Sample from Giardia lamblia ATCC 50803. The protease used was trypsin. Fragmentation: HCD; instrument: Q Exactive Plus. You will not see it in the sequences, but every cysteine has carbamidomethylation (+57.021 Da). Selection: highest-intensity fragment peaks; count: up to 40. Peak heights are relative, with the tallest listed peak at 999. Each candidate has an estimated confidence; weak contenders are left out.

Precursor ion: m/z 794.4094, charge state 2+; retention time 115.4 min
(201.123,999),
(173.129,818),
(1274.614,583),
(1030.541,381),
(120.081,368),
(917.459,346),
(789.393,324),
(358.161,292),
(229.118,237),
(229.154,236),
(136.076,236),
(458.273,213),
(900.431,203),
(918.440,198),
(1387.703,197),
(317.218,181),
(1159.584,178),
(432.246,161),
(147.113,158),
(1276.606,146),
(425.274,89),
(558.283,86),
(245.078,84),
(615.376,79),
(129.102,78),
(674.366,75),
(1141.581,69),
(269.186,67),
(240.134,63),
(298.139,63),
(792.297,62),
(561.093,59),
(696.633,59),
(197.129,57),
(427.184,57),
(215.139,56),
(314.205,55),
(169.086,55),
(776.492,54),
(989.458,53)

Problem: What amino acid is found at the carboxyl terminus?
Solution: Residue: lysine (K).

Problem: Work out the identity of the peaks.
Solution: y(1)-H2O 129.10, y(1) 147.11, a(2) 173.13, b(2) 201.12, internal ID 229.12, internal DE 245.08, b(3) 314.21, y(3) 317.22, internal IDE 358.16, y(4) 432.25, b(5) 558.28, y(6) 674.37, y(7) 789.39, y(8)-NH3 900.43, y(8) 917.46, y(9) 1030.54, y(10)-H2O 1141.58, y(10) 1159.58, y(11) 1274.61, y(12) 1387.70

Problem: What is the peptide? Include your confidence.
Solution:
- SLIDELQDEIDGLK [99%]

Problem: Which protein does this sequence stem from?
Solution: Axoneme-associated protein GASP-180 (GL50803_0061565, A0A644EY22, Giardia intestinalis), residues 1423 to 1436; it is shared, with other genes numbering 1.

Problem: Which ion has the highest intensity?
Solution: m/z 201.123 = b(2); the first 2 residues (SL), charge 1+.

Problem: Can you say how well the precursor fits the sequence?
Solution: The m/z should be 794.4092 in theory, so the error is +0.2 ppm.